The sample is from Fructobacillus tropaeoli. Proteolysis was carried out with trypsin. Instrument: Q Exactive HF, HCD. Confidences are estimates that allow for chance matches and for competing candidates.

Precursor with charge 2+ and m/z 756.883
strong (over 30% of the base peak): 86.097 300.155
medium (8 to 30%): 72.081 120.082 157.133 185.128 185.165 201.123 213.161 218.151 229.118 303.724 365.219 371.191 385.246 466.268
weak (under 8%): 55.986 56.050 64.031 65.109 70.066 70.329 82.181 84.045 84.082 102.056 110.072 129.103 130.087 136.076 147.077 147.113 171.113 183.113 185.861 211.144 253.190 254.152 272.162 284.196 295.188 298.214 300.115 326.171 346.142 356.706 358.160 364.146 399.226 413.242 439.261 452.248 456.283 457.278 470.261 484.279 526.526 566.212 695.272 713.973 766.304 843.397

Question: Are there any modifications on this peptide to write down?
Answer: No modifications to list.

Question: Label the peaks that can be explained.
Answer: [(147.113, "y1 +K"), (218.151, "y2 +A"), (365.219, "y3 +F"), (466.268, "y4 +T"), (843.397, "y7 +DFD"), (185.128, "b2 +LA"), (300.155, "b3 +D"), (413.242, "b4 +L"), (484.279, "b5 +A"), (129.103, "y1-H2O"), (130.087, "y1-NH3"), (201.123, "y2-NH3"), (157.133, "a2"), (272.162, "a3"), (385.246, "a4"), (456.283, "a5"), (171.113, "int. AV"), (229.118, "int. DL"), (284.196, "int. LAV"), (371.191, "int. ADLA"), (399.226, "int. DLAV"), (72.081, "V immonium"), (84.082, "K-NH3 immonium"), (86.097, "L/I immonium"), (120.082, "F immonium")]

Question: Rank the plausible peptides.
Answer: LADLAVSDFDTFAK (high)

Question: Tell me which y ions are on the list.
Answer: y1, y2, y3, y4 and y7.

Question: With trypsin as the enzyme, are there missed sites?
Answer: No site was missed.

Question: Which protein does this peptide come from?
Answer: Large ribosomal subunit protein bL20 (rplT, A0A3F3H048), residues 94 to 107.

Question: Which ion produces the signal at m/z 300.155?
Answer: The peak at m/z 300.155 is b3: the first 3 residues (LAD), charge 1+.